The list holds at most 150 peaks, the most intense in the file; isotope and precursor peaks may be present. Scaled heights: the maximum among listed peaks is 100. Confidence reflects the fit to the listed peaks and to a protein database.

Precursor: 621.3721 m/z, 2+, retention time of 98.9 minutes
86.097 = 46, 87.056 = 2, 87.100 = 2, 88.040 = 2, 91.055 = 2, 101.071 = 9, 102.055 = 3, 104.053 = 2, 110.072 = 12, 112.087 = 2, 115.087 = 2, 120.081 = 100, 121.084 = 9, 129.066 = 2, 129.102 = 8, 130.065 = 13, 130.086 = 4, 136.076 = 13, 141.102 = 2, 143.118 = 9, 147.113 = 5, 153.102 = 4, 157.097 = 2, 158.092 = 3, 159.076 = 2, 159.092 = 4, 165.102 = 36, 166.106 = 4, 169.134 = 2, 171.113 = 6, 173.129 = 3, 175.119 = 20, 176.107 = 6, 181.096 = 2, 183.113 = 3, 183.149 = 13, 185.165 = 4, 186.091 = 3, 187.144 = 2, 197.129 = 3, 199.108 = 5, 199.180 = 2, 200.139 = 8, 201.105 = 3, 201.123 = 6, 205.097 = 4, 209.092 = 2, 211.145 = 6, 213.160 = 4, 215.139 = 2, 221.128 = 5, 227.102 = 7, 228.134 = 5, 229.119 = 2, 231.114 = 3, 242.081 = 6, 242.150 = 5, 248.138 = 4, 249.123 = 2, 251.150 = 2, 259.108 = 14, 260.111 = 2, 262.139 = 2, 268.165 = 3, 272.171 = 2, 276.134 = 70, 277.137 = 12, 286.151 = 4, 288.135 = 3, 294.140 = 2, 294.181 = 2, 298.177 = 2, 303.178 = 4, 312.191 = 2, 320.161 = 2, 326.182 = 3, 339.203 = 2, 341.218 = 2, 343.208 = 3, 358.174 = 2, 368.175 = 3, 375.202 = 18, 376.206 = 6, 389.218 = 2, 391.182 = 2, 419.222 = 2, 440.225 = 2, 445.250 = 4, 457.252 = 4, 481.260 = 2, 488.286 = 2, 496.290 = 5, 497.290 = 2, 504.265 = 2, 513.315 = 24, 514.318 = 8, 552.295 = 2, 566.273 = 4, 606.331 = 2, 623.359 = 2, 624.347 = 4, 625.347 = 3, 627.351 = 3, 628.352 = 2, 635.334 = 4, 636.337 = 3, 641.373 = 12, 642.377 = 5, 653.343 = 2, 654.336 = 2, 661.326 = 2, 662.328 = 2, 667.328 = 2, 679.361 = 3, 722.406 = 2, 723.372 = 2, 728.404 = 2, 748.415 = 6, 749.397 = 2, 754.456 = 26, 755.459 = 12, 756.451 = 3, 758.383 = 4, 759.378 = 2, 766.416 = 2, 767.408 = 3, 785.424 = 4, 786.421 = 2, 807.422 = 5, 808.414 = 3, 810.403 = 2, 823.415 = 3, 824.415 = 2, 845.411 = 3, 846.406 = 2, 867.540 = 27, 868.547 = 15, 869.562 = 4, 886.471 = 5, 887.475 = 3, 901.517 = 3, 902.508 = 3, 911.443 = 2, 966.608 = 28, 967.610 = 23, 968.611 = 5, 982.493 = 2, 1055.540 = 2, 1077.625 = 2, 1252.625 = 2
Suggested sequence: FQVILQPIGAR, secure
Modifications: none
Explained intensity: 63%
Precursor neutral mass: 1240.730 Da
Order not fixed by the main ion series: F1-Q2, P7-I8, G9-A10
Matched peaks:
175.119	y1
303.178	y3
513.315	y5
641.373	y6
754.456	y7
867.540	y8
966.608	y9
276.134	b2
375.202	b3
488.286	b4
158.092	y1-NH3
286.151	y3-NH3
496.290	y5-NH3
624.347	y6-NH3
259.108	b2-NH3
358.174	b3-NH3
248.138	a2
129.066	int GA
143.118	int IG-CO
171.113	int IG
183.149	int PI-CO
185.165	int VI-CO
200.139	int QV-CO
211.145	int PI
213.160	int VI
228.134	int QV
242.150	int LQ
268.165	int PIG
339.203	int LQP
341.218	int QVI
86.097	imm L/I
101.071	imm Q
112.087	imm R-NH3
120.081	imm F
87.100	imm L/I+i
121.084	imm F+i
260.111	b2-NH3+i
277.137	b2+i
376.206	b3+i
497.290	y5-NH3+i
514.318	y5+i
625.347	y6-NH3+i
642.377	y6+i
755.459	y7+i
868.547	y8+i
967.610	y9+i
968.611	y9+2i

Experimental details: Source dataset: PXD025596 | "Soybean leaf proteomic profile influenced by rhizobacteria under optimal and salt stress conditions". The origin of the sample is Glycine max. Sample conditions: material: leaf; setting: growth chamber, vermiculite; time: 28 days after planting. Protein cleavage by trypsin. Acquired on Q Exactive HF.